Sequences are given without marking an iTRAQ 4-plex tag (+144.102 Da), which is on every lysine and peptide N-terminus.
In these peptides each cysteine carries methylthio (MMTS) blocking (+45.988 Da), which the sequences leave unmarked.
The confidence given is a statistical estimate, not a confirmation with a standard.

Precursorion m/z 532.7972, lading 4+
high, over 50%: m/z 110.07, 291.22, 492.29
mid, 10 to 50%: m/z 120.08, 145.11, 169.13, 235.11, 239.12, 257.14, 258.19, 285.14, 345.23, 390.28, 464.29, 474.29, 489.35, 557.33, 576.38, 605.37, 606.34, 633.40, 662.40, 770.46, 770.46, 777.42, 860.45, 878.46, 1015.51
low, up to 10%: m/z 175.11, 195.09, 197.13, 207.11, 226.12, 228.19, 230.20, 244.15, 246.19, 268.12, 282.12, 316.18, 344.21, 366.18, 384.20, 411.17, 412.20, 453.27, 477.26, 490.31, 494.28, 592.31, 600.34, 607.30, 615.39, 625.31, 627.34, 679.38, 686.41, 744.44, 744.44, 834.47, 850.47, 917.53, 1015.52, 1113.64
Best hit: ISFIGDTHPVFHGSVVK
Estimated probability: 99%
Chemical formula: C94[13C]6H154N24[15N]2O25
Theoretical neutral mass: 2127.1720 Da
Intensity explained: 71%
Backbone bonds with an ion: 15 of 16
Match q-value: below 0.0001
Neutral mass: 2127.160 Da
Order taken from the database: P9-V10
Peak assignments: 291.22: y(1), 390.28: y(2), 489.35: y(3), 576.38: y(4), 633.40: y(5), 770.46: y(6), 917.53: y(7), 1113.64: y(9), 557.33: y(9)^2, 258.19: b(1), 345.23: b(2), 492.29: b(3), 605.37: b(4), 662.40: b(5), 777.42: b(6), 878.46: b(7), 1015.52: b(8), 606.34: b(10)^2, 615.39: y(5)-H2O, 474.29: b(3)-H2O, 860.45: b(7)-H2O, 230.20: a(1), 464.29: a(3), 169.13: int PV-CO, 197.13: int PV, 285.14: int FH, 384.20: int VFH, 625.31: int PVFHGS, 110.07: imm. H, 120.08: imm. F

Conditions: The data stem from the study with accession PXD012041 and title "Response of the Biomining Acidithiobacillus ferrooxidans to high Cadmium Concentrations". The analysed material came from Acidithiobacillus ferrooxidans ATCC 53993. Digestion of the proteins employed trypsin. The data come from TripleTOF 5600.